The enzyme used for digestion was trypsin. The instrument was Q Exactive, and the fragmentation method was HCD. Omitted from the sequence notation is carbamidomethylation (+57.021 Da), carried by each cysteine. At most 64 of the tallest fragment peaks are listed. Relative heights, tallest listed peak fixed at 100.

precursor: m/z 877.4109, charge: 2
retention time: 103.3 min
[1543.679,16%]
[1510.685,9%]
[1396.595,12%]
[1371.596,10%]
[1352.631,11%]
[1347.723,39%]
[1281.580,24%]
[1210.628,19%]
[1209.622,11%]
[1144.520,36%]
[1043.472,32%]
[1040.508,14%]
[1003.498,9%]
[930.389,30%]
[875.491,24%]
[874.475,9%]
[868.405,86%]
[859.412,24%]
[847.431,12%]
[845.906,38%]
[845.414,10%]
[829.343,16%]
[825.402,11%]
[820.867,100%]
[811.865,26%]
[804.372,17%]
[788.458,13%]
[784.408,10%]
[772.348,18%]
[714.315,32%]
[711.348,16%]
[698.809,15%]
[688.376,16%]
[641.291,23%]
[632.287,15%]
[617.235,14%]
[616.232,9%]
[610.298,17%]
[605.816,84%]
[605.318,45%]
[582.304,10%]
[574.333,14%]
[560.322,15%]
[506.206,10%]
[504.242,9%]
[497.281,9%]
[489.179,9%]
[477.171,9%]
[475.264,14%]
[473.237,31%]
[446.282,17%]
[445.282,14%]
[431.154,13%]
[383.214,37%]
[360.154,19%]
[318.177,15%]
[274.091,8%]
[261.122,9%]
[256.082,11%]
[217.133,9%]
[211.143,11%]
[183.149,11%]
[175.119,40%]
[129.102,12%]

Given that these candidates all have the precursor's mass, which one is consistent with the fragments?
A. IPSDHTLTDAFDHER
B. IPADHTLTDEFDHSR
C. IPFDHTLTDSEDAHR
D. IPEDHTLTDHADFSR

C. For the b and y ions, the match counts are 5 for A, 5 for B, 20 for C and 5 for D.

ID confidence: 99%
Annotated peaks: 175.119 = y1; 183.149 = a2; 211.143 = b2; 360.154 = internal-PFD; 383.214 = y3; 473.237 = b4; 582.304 = a5; 610.298 = b5; 632.287 = y11-H2O++; 641.291 = y11++; 698.809 = y12++; 711.348 = b6; 714.315 = y6; 772.348 = y13++; 811.865 = y14-H2O++; 820.867 = y14++; 829.343 = y7; 868.405 = prec-H2O++; 930.389 = y8; 1040.508 = b9; 1043.472 = y9; 1144.520 = y10; 1281.580 = y11; 1371.596 = b12; 1396.595 = y12; 1543.679 = y13